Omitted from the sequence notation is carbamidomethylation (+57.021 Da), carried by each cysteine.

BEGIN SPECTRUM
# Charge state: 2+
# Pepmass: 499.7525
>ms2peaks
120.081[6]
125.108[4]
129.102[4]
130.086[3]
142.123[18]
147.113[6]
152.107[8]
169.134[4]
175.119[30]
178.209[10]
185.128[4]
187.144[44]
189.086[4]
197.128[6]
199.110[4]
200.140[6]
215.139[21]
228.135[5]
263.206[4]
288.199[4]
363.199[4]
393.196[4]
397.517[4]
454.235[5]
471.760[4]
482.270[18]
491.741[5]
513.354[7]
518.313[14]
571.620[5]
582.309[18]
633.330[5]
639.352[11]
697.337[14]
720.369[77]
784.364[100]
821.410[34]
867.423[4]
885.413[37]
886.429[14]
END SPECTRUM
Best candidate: LTSDLM(+15.99)FR
Confidence: 99%
Alternative assignments: none
Modified residues: oxidation on M6
Chemical formula: C43H71N11O14S
Calculated monoisotopic mass: 997.4903 Da
Precursor mass error: +0.2 ppm
Intensity explained: 68%
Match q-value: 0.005
Protein match: Uncharacterized protein LOC113505076 (LOC113505076, A0A7E5WT99)
Position in protein: 492-499
Organism: Trichoplusia ni
Neutral mass: 997.490 Da
Peaks accounted for:
120.081: immonium F
175.119: y1
187.144: a2
189.086: int TS
197.128: b2-H2O
215.139: b2
582.309: y4
697.337: y5
720.369: y6-CH4SO
784.364: y6
821.410: y7-CH4SO
885.413: y7

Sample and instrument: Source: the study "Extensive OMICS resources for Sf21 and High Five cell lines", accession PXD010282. Organisms in this study: Spodoptera frugiperda and Trichoplusia ni. Recorded for this sample: strain: High Five; material: cells; extract: tryptic peptides, high pH reversed-phase prefractionated; method: MaxQuant Andromeda peak list, HCD FTMS. The proteins underwent trypsin digestion. Fragments with a clear isotope pattern were recalculated as singly charged ions.